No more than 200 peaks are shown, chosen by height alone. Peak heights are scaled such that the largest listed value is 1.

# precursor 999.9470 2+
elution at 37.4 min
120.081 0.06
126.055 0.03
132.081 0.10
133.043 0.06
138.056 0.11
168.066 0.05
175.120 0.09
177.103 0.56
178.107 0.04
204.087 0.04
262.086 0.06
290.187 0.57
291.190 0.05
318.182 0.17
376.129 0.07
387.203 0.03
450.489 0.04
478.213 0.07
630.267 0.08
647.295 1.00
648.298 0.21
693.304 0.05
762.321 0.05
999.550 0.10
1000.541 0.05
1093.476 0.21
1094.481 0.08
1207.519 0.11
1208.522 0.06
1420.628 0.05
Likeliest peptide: [+57.0215]-FLC[+57.0215]TGGVNPYADPNTC[+57.0215]R
Probability correct: 75%
Neutral mass: 1997.879 Da
Explained peaks:
- imm. F, 120.081
- imm. C(cam), 133.043
- y1, 175.120
- a1, 177.103
- a1 iso1, 178.107
- internal C[+57.0215]T, 262.086
- a2, 290.187
- a2 iso1, 291.190
- b2, 318.182
- internal NTC[+57.0215], 376.129
- b3, 478.213
- y5-17, 630.267
- y5, 647.295
- y5 iso1, 648.298
- b6, 693.304
- y6, 762.321
- y9, 1093.476
- y9 iso1, 1094.481
- y10, 1207.519
- y10 iso1, 1208.522
- y13, 1420.628

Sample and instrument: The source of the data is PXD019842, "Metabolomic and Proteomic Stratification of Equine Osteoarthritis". Sample origin: Equus caballus. The digest was prepared with trypsin. Acquired on Q Exactive.